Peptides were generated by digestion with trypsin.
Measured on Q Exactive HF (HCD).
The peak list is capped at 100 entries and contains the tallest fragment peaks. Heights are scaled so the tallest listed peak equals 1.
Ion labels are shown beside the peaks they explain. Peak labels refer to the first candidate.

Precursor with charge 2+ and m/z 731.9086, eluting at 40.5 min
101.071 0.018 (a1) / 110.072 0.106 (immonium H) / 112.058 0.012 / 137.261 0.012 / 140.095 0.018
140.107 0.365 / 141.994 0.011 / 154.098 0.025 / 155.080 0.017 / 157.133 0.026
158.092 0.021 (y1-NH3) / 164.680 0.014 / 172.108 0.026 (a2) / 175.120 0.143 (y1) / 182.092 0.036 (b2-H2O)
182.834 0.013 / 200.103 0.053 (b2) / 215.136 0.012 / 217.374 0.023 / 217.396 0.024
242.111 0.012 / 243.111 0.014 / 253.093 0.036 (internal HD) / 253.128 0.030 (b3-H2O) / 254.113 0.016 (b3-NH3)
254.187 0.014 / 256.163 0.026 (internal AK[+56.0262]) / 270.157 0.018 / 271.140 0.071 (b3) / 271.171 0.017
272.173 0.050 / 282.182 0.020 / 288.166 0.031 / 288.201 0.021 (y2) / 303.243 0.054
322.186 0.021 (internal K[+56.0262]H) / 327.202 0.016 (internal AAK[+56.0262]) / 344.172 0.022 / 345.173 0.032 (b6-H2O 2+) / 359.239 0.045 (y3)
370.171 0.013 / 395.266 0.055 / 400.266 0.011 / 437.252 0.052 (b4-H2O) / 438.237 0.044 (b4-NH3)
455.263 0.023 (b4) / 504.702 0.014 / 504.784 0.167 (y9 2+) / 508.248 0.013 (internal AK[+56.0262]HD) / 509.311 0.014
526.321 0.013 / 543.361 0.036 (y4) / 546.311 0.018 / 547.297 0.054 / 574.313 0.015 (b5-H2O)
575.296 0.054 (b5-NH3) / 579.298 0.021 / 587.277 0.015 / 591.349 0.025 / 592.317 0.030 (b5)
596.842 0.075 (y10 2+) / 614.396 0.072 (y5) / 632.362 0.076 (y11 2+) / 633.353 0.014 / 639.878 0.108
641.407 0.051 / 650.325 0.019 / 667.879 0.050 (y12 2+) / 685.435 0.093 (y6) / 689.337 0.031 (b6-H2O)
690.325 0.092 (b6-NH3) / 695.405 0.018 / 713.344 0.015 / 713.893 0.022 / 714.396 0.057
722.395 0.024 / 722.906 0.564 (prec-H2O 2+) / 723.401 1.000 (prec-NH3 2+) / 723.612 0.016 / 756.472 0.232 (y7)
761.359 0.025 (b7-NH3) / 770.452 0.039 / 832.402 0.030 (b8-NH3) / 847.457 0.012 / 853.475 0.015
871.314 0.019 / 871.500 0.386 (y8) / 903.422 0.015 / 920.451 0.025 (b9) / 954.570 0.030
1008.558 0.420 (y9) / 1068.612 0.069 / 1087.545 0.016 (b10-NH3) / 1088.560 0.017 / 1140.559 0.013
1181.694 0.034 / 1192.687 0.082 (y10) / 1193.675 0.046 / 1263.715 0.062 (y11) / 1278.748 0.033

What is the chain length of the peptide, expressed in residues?
Residues: 13.

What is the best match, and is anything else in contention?
QAAK[+56.0262]HDAAAK[+56.0262]ALR
Probability correct: 90%

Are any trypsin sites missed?
None.

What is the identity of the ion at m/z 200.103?
Identity of m/z 200.103: b2 - the first 2 residues (QA), charge 1+.

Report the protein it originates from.
Double-stranded RNA-binding protein Staufen homolog 1 (STAU1, O95793), residues 146 to 158.

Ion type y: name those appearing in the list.
y1, y2, y3, y4, y5, y6, y7, y8, y9, y10, y11 and y12.